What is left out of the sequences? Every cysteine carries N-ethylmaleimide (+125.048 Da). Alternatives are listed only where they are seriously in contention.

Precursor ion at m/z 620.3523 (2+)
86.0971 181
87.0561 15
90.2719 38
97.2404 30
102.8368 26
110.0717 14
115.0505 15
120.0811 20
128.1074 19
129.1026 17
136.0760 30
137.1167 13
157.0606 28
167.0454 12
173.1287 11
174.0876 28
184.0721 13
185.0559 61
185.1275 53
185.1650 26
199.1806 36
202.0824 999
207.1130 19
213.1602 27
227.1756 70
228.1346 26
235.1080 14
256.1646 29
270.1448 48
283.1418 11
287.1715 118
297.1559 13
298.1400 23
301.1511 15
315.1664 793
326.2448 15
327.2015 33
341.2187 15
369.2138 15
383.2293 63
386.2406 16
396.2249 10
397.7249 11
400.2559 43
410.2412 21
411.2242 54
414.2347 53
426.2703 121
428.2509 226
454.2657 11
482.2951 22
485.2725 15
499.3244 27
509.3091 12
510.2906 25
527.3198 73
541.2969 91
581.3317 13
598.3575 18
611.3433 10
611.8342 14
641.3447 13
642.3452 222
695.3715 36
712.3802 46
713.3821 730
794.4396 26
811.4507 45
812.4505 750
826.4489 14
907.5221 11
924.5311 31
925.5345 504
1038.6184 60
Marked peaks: 86.0971: imm L/I, 87.0561: imm N, 174.0876: a2, 184.0721: b2-H2O, 185.0559: b2-NH3, 185.1275: y1, 185.1650: internal-LV-CO, 199.1806: internal-IL-CO, 202.0824: b2, 213.1602: internal-LV, 227.1756: internal-IL, 228.1346: internal-NI, 256.1646: y2, 287.1715: a3, 297.1559: b3-H2O, 298.1400: b3-NH3, 315.1664: b3, 326.2448: internal-ILV, 327.2015: y3, 341.2187: internal-NIL, 397.7249: y8-H2O++, 400.2559: a4, 410.2412: b4-H2O, 411.2242: b4-NH3, 426.2703: y4, 428.2509: b4, 454.2657: y9-H2O++, 499.3244: a5, 509.3091: b5-H2O, 510.2906: b5-NH3, 527.3198: b5, 541.2969: y5, 581.3317: b6-NH3, 598.3575: b6, 611.3433: precursor-H2O++, 611.8342: precursor-NH3++, 642.3452: y6, 695.3715: y7-H2O, 713.3821: y7, 794.4396: y8-H2O, 812.4505: y8, 907.5221: y9-H2O, 925.5345: y9, 1038.6184: y10
Match: SNILVATDVAAR[Label:13C(6)15N(4)]
Reliability: 0.99
Lower-ranked matches: none
Modified residues: a heavy SILAC label on R12 | Mass error: +3.4 ppm | Intensity explained: 89% | Bond coverage: 10 of 11

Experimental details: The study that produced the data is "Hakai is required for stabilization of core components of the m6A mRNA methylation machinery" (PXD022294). Origin (species): Drosophila melanogaster. The study asks how the E3 ubiquitin ligase Hakai contributes to the m6A mRNA methyltransferase complex in Drosophila S2R+ cells. Proteome analyses compared Hakai-depleted cells with lacZ dsRNA control cells using SILAC forward and reverse label swaps, and label-free proteomes were acquired for control knockdowns. Conditions of this sample: strain: S2R+; material: cells; silac mix: Hakai knockdown (heavy) vs lacZ control knockdown (light), forward. Digestion enzyme: trypsin. Spectra were recorded on Q Exactive Plus using HCD fragmentation.